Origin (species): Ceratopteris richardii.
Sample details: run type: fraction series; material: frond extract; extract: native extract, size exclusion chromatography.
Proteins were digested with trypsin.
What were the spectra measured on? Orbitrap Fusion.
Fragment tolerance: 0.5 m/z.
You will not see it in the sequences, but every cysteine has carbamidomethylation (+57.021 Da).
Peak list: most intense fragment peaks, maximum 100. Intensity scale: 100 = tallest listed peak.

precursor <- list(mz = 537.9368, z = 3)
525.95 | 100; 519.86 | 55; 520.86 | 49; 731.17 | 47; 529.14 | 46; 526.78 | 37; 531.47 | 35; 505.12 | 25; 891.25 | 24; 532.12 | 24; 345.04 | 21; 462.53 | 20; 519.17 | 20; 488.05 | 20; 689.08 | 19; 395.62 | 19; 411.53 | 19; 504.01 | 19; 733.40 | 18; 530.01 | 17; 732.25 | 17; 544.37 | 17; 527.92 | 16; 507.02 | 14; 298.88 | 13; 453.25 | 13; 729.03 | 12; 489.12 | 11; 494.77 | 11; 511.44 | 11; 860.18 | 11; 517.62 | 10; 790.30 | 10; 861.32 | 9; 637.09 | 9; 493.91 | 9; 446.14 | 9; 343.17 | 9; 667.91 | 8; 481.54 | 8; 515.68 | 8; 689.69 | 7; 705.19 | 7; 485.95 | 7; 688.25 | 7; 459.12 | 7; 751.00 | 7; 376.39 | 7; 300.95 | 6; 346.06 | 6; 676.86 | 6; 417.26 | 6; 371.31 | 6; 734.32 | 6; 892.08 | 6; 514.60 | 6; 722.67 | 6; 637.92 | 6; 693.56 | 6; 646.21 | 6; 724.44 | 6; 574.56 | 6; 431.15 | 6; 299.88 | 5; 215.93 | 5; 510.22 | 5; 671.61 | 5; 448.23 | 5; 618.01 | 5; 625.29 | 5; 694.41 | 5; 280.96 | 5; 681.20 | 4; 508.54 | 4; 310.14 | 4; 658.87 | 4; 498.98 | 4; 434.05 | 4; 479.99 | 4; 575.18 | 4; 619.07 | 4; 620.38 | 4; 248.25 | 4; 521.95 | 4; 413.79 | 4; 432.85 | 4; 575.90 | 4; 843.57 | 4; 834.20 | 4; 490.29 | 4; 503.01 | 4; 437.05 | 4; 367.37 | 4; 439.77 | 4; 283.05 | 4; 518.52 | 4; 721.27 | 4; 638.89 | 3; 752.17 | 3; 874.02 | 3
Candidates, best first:
1. HPAETTNATNESVLK (99%)
Mods: none
Calculated monoisotopic mass: 1610.7900 Da
Mass error: -0.9 ppm
Intensity explained: 12%
Bonds covered: 4 of 14
Taxon: Ceratopteris richardii
Peak annotations:
446.14 y4
790.30 y7
395.62 y7(2+)
462.53 b9(2+)
519.17 b10(2+)
453.25 b9-H2O(2+)
667.91 b13-H2O(2+)
733.40 b14(2+) or b7-H2O
532.12 parent-H2O(3+)